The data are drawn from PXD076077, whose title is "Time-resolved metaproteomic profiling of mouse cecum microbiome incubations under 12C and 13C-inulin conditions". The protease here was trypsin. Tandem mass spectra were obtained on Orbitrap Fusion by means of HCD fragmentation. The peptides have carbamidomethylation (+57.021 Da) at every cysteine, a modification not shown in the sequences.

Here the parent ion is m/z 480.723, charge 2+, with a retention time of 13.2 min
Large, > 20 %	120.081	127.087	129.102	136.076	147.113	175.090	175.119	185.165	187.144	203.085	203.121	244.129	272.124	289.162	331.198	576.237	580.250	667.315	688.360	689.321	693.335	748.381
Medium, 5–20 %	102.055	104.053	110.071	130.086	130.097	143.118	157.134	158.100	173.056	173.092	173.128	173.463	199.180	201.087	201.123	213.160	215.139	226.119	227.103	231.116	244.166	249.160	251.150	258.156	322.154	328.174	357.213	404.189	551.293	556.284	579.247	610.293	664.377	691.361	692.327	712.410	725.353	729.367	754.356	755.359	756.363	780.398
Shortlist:
- N[+0.9840]GVIGDDNR 0.98
Mods: deamidation on N1
Calculated monoisotopic mass: 959.4308 Da
Explained intensity: 27%
Bond coverage: 6 of 8
Assigned peaks:
173.056  b2+
175.119  y1+
244.129  a3+
272.124  b3+
289.162  y2+
404.189  y3+
576.237  y5+
689.321  y6+